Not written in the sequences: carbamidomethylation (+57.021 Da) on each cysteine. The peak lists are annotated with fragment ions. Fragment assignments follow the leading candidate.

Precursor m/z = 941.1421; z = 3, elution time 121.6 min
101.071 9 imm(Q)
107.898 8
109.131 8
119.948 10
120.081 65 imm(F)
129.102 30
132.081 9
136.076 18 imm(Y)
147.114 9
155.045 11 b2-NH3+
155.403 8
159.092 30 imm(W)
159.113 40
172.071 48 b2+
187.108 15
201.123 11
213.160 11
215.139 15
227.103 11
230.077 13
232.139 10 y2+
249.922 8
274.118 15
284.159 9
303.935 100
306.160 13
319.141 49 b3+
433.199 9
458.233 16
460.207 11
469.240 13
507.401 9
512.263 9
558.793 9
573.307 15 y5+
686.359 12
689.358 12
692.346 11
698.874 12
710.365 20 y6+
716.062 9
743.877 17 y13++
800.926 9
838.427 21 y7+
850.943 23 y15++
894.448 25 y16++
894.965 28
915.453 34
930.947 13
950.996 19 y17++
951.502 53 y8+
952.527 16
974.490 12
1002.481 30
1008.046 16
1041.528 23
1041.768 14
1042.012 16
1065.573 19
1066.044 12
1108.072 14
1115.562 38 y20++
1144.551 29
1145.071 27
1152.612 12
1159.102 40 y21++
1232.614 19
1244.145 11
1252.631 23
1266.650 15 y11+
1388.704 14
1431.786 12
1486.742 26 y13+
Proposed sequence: GNFWSTDILSTIGYDSIIQHLNNGR [90%]
Formula: C125H189N35O40
Matched intensity: 39%
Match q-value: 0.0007
Protein: Proline-serine-threonine phosphatase-interacting protein 2 (Pstpip2, Q99M15)
Taxon: Mus musculus
Measured neutral mass: 2820.404 Da

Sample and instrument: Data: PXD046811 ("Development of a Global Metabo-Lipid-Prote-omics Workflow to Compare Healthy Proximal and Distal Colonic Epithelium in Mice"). Species: Mus musculus. The proteins were cleaved with trypsin. Instrument: Q Exactive HF-X, HCD.